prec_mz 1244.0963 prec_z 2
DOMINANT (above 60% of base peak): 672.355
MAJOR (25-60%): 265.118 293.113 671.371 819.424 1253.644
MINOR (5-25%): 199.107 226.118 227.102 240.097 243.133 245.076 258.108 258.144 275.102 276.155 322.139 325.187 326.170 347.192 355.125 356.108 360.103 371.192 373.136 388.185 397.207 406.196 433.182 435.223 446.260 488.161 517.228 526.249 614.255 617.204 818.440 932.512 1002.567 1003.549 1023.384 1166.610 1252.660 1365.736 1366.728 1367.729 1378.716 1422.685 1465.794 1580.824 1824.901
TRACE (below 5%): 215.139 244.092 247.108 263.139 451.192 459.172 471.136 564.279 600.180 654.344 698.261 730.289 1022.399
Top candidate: EYLEQDEDVLSYALFPQ(deam)VAEK [0.95]
Modified residues: deamidation on Q17
Calculated monoisotopic mass: 2486.1741 Da
Share of listed intensity explained: 78%
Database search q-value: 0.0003
Protein: Conserved carboxylase region (Cthe_0701, A3DDA7)
Species: Acetivibrio thermocellus
Peak identities:
| m/z | ion |
|---|---|
| 276.155 | y2 |
| 347.192 | y3 |
| 446.260 | y4 |
| 672.355 | y6 |
| 819.424 | y7 |
| 932.512 | y8 |
| 1003.549 | y9 |
| 1166.610 | y10 |
| 1253.644 | y11 |
| 1366.728 | y12 |
| 1465.794 | y13 |
| 1580.824 | y14 |
| 1824.901 | y16 |
| 293.113 | b2 |
| 406.196 | b3 |
| 1022.399 | b8 |
| 258.144 | y2-H2O |
| 654.344 | y6-H2O |
| 275.102 | b2-H2O |
| 388.185 | b3-H2O |
| 517.228 | b4-H2O |
| 265.118 | a2 |
| 199.107 | internal-PQ(deam)-CO |
| 215.139 | internal-LE-CO |
| 227.102 | internal-PQ(deam) |
| 240.097 | internal-EQ-H2O |
| 243.133 | internal-LE |
| 244.092 | internal-QD |
| 245.076 | internal-DE |
| 258.108 | internal-EQ |
| 322.139 | internal-SYA |
| 326.170 | internal-PQ(deam)V |
| 355.125 | internal-EQD-H2O |
| 360.103 | internal-DED |
| 371.192 | internal-LEQ |
| 373.136 | internal-EQD |
| 397.207 | internal-PQ(deam)VA |
| 435.223 | internal-LSYA |
| 459.172 | internal-DEDV |
| 488.161 | internal-QDED |
| 526.249 | internal-PQ(deam)VAE |
| 1367.729 | y12+i |

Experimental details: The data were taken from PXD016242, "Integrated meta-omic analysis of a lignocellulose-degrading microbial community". Experimental condition: organism: SEM1b microbial consortium (Ruminiclostridium thermocellum, Coprothermobacter proteolyticus, Methanothermobacter thermautotrophicus and others); material: cells from culture; medium: spruce cellulose medium; time: 18 h. Digest: trypsin. The instrument in this experiment was Q Exactive; ions were fragmented by HCD.